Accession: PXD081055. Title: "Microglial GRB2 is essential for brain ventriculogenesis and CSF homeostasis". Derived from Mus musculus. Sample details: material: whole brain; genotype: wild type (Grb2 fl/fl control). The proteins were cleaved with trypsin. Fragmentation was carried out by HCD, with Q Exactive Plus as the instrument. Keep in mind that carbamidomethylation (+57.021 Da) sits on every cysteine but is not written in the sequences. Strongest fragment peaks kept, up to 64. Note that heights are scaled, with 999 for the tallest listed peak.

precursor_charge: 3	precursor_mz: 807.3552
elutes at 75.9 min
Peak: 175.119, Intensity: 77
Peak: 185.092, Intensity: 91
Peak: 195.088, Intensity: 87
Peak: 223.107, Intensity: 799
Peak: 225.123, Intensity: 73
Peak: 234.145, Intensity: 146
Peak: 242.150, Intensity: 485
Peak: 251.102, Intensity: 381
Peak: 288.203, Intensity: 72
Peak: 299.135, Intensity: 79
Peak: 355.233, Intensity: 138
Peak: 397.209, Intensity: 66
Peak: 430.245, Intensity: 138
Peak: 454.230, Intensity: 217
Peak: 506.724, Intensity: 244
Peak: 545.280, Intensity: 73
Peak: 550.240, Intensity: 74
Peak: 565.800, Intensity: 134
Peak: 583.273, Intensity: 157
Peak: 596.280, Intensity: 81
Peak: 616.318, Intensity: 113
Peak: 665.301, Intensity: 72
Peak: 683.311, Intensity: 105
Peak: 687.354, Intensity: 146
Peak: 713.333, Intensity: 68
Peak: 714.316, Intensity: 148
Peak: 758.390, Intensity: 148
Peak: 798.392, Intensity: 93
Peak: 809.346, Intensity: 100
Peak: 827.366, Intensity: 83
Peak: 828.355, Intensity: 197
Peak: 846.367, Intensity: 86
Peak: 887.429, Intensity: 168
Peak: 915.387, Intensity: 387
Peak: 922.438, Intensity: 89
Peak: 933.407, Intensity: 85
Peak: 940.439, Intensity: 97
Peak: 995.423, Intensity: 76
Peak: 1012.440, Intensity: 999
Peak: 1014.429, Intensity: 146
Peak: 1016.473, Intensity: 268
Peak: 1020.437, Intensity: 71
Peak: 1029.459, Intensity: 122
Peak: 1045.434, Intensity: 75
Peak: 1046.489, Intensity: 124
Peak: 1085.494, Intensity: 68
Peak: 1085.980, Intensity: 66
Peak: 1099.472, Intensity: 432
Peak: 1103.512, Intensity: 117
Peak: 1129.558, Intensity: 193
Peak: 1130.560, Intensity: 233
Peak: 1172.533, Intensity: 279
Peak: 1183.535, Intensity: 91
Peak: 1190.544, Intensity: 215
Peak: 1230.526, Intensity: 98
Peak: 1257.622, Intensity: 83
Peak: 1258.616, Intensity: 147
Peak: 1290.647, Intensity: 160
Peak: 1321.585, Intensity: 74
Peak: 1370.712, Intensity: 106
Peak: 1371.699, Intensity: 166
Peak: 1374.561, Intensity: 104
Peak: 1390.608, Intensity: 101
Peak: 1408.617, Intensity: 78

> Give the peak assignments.
234.145 -> y2, 397.209 -> y3, 454.230 -> y4, 583.273 -> y5, 714.316 -> y6, 828.355 -> y7, 915.387 -> y8, 1012.440 -> y9, 506.724 -> y9++, 1099.472 -> y10, 550.240 -> y10++, 1374.561 -> y13, 251.102 -> b2, 846.367 -> b8, 933.407 -> b9, 1046.489 -> b10, 1103.512 -> b11, 1190.544 -> b12, 1321.585 -> b13, 1408.617 -> b14, 995.423 -> y9-NH3, 1029.459 -> b10-NH3, 1172.533 -> b12-H2O, 1390.608 -> b14-H2O, 223.107 -> a2, 185.092 -> int. SP, 299.135 -> int. PSN

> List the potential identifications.
SYIGSNHSSLGSMSPSNMEGYSK
Probability: 0.99

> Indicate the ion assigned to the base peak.
m/z 1012.440 is identified as y9, representing the last 9 residues (PSNMEGYSK), charge 1+.

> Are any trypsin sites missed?
No missed cleavages.